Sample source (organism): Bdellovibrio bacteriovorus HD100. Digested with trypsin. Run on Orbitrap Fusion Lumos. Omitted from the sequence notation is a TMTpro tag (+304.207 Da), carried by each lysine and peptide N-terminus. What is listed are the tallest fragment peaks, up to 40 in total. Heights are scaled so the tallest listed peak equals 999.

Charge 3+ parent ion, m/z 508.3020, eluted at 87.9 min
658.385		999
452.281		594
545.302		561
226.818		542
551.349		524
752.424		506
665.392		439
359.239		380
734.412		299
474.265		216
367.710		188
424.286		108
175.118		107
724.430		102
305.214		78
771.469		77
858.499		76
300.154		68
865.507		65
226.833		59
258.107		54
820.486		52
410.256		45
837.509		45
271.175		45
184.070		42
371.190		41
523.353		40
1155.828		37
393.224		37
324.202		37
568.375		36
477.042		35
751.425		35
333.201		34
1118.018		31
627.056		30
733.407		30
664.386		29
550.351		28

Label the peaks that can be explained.
- 175.118: y1 +R
- 359.239: y3 +AI
- 474.265: y4 +D
- 545.302: y5 +A
- 658.385: y6 +L
- 771.469: y7 +I
- 858.499: y8 +S
- 452.281: b1 +F
- 551.349: b2 +V
- 665.392: b3 +N
- 752.424: b4 +S
- 865.507: b5 +I
- 271.175: y2-NH3
- 734.412: b4-H2O
- 424.286: a1
- 523.353: a2
- 724.430: a4
- 837.509: a5
- 258.107: int ADA
- 300.154: int LAD
- 371.190: int LADA
- 305.214: cleaved tag

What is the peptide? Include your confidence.
FVNSILADAIR
Estimated confidence: almost certain, 99%

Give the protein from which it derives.
Type IV pilus biogenesis protein PilB (pilB, Q6MMW4), residues 185 to 195.